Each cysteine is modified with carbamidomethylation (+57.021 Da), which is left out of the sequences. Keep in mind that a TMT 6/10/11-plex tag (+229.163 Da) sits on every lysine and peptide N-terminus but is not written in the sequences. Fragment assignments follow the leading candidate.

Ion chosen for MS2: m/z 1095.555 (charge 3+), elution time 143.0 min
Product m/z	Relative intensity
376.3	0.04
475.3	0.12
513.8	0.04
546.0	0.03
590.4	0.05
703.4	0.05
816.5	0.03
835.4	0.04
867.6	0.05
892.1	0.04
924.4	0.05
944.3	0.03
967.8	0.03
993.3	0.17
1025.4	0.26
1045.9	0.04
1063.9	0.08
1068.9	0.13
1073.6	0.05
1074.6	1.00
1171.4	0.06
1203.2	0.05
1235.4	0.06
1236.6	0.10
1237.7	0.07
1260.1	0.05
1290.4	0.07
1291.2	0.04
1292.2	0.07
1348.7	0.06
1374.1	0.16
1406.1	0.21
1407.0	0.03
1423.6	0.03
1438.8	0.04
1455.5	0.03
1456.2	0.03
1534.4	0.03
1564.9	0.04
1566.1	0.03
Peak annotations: b21²⁺ at 1406.1 | y2 at 475.3 | y8 at 1236.6 | y8+i at 1237.7 | y19²⁺ at 1290.4 | b12²⁺ at 867.6 | y7 at 1073.6 | y3 at 590.4 | y4 at 703.4 | y10 at 1438.8 | y1 at 376.3 | y5 at 816.5 | b7²⁺ at 546.0 | b14²⁺ at 967.8
Best match: EM[+15.9949]AEIRDQMQQQLSDYEQLLDVK
Chance of being right: 75%
Could also be: EMAEIRDQM[+15.9949]QQQLSDYEQLLDVK (confidence 25%)
Organism: Mus musculus
Precursor neutral mass: 3283.643 Da

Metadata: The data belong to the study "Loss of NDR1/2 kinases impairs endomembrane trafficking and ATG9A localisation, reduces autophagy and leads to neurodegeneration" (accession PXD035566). Sampled organism(s): Mus musculus. For digestion, trypsin was used. MS2 spectra: CID, acquired on Orbitrap Eclipse. Fragment masses are of low resolution, good to about 0.5 m/z.